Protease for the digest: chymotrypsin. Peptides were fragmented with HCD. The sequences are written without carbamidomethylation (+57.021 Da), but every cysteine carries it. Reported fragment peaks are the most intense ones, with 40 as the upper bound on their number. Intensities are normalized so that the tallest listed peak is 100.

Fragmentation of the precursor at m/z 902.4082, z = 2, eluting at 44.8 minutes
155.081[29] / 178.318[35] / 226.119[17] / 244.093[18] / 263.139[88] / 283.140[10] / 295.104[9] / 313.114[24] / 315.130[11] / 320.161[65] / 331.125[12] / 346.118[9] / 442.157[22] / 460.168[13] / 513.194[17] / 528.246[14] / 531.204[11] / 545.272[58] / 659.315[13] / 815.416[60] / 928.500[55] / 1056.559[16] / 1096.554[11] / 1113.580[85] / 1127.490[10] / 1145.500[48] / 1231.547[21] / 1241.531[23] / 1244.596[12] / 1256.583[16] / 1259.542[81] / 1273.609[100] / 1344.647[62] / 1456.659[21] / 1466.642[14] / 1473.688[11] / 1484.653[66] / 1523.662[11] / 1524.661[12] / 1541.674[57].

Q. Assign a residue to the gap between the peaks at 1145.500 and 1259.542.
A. Measured gap 114.042 versus residue mass 114.043: a match to asparagine (N).

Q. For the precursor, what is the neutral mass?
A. 1802.802 Da, found by subtracting 1.00728 from the m/z and multiplying the difference by 2.

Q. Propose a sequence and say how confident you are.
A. ESNEACGQLRNPQGPF, probability 0.99

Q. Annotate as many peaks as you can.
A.
- 155.081: int(GP)
- 226.119: int(PQ)
- 244.093: int(NE)
- 263.139: y2
- 283.140: int(PQG)
- 313.114: b3-H2O
- 315.130: int(NEA)
- 320.161: y3
- 331.125: b3
- 346.118: int(CGQ)
- 442.157: b4-H2O
- 460.168: b4
- 513.194: b5-H2O
- 528.246: y5-NH3
- 531.204: b5
- 545.272: y5
- 659.315: y6
- 815.416: y7
- 928.500: y8
- 1056.559: y9
- 1096.554: y10-NH3
- 1113.580: y10
- 1127.490: b10-H2O
- 1145.500: b10
- 1231.547: a11
- 1241.531: b11-H2O
- 1256.583: y11-NH3
- 1259.542: b11
- 1273.609: y11
- 1344.647: y12
- 1456.659: y13-NH3
- 1466.642: b13-H2O
- 1473.688: y13
- 1484.653: b13
- 1523.662: b14-H2O
- 1524.661: b14-NH3
- 1541.674: b14

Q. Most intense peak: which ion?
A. m/z 1273.609: y11, the last 11 residues (CGQLRNPQGPF), charge 1+.

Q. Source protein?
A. IgGFc-binding protein (FCGBP, Q9Y6R7), residues 5045 to 5060.